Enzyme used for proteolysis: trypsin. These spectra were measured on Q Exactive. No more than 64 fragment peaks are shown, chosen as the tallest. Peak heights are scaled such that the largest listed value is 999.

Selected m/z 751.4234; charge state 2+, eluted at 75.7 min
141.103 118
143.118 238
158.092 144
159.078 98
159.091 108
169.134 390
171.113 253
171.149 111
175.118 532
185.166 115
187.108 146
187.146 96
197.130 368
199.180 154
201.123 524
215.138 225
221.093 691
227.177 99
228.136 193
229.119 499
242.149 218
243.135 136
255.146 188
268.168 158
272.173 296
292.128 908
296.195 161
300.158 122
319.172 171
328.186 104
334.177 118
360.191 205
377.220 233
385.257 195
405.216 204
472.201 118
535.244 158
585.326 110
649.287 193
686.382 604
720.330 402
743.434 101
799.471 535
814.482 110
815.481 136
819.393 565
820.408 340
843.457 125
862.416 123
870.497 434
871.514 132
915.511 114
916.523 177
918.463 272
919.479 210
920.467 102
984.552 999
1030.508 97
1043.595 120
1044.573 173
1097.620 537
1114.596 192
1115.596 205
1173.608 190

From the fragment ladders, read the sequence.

With m/z 751.4234 and charge 2+, the precursor has a neutral mass of 1500.832 Da.

Beginning at water plus a proton (19.018), read the y ions from the C-terminus:
y1 175.118: +156.100 = R
y2 272.173: +97.055 = P
y3 385.257: +113.084 = L/I
y5 585.326: +200.069 = a gap (could be A + E, in either order)
y6 686.382: +101.056 = T
y7 799.471: +113.089 = L/I
y8 870.497: +71.026 = A
y9 984.552: +114.055 = N
y10 1097.620: +113.068 = L/I
Last y ion to whole peptide (MH+): 404.22 = a gap that this step does not resolve

From the N-terminus, the b series, with one proton (1.007) as its origin:
b2 221.093: +220.086 = a gap (could be G + Y, in either order)
b3 292.128: +71.035 = A
b4 405.216: +113.088 = L/I

From these steps alone: <gap 220.086>ALLNALT<gap 200.069>LPR. Leu and Ile weigh the same, so both are written L.

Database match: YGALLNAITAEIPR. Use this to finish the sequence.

YG weighs 220.085, for the gap of 220.086.
AE weighs 200.080, for the gap of 200.069.
The whole peptide comes to 1500.830 Da, against 1500.832 measured.

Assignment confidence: 0.99
Fragment matches: y1 = 175.118 | y2 = 272.173 | y3 = 385.257 | y5 = 585.326 | y6 = 686.382 | y7 = 799.471 | y8 = 870.497 | y9 = 984.552 | y10 = 1097.620 | b2 = 221.093 | b3 = 292.128 | b4 = 405.216 | y1-NH3 = 158.092 | y2-NH3 = 255.146 | a4 = 377.220 | int(GAL) = 242.149